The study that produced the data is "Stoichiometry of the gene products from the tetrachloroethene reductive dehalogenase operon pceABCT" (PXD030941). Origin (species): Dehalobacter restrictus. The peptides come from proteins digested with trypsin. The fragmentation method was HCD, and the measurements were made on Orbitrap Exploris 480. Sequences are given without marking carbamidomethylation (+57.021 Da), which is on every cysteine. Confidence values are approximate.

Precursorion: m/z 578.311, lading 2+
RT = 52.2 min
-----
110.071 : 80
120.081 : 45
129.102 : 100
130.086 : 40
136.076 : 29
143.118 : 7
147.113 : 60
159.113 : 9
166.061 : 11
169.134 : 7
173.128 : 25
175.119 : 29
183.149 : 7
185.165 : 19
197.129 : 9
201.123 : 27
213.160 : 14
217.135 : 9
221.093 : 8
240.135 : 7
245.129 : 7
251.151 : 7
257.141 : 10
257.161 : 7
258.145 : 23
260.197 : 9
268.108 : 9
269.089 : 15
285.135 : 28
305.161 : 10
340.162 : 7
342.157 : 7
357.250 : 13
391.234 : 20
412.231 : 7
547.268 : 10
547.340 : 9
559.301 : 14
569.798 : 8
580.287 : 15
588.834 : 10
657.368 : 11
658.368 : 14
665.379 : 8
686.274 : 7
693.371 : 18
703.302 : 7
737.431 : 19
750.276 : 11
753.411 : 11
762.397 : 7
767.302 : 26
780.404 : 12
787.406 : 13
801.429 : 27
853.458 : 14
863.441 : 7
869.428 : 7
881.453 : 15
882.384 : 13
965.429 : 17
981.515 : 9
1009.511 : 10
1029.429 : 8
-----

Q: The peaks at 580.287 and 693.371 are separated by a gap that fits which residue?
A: The two peaks differ by 113.084; this matches leucine or isoleucine (L/I), residue mass 113.084.

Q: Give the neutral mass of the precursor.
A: 1154.607 Da [(m/z − 1.00728) × 2].

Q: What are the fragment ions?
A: {"imm. F": 120.081, "y1-H2O": 129.102, "y1-NH3": 130.086, "y1": 147.113, "y2-H2O": 257.161, "y2-NH3": 258.145, "parent-NH3 2+": 569.798, "b4": 580.287, "a5": 665.379, "b5": 693.371, "b6-H2O": 762.397, "b6": 780.404, "a7": 853.458, "b7-H2O": 863.441, "b7": 881.453, "a8": 981.515, "b8": 1009.511}

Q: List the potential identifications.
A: RFEFLSTQK
Match confidence: very strong
Alternative assignments: none close

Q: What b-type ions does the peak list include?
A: b4, b5, b6, b7 and b8.

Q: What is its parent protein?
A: Chromosome partition protein Smc (smc, A0A857DN89), residues 1010 to 1018.